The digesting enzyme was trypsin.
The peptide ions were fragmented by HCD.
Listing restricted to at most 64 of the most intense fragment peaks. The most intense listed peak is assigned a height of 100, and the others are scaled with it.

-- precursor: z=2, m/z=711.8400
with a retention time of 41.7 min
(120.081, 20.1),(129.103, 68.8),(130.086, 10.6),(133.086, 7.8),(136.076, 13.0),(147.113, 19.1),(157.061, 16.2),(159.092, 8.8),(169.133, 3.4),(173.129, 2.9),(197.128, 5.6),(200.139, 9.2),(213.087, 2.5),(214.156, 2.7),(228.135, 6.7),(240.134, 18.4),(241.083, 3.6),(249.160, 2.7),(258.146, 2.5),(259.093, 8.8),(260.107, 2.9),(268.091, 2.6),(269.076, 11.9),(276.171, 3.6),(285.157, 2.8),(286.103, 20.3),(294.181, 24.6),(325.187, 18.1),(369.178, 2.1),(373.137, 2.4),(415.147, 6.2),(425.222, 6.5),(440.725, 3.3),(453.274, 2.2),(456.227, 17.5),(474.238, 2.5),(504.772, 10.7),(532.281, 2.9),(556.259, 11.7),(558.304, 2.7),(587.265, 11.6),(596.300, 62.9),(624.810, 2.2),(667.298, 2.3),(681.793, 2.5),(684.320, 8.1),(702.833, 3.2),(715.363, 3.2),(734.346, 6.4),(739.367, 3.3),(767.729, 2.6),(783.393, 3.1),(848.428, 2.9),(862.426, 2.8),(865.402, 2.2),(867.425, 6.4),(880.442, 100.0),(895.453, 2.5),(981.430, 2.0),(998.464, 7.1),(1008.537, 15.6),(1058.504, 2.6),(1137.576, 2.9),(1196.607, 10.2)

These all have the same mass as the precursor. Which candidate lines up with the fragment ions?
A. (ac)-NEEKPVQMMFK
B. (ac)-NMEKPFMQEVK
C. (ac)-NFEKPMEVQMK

A fits best. Totals of matched b and y ions: 17 for A, 2 for B and 3 for C.

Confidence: almost certain, 99%
Marked peaks: 120.081 (F immonium) | 129.103 (y1-18) | 130.086 (y1-17) | 147.113 (y1) | 157.061 (b1) | 169.133 (internal PV-28) | 197.128 (internal PV) | 200.139 (internal VQ-28) | 228.135 (internal VQ) | 240.134 (internal EK-18) | 241.083 (internal EE-18) | 258.146 (internal EK) | 259.093 (internal EE) | 260.107 (internal QM) | 268.091 (b2-18) | 269.076 (b2-17) | 276.171 (y2-18) | 286.103 (b2) | 294.181 (y2) | 325.187 (internal PVQ) | 415.147 (b3) | 425.222 (y3) | 440.725 (y7^2) | 456.227 (internal PVQM) | 504.772 (y8^2) | 556.259 (y4) | 587.265 (internal PVQMM) | 624.810 (y10-18^2) | 667.298 (y5-17) | 684.320 (y5) | 702.833 (p-18^2) | 739.367 (b6) | 783.393 (y6) | 867.425 (b7) | 880.442 (y7) | 981.430 (b8-17) | 998.464 (b8) | 1008.537 (y8) | 1137.576 (y9)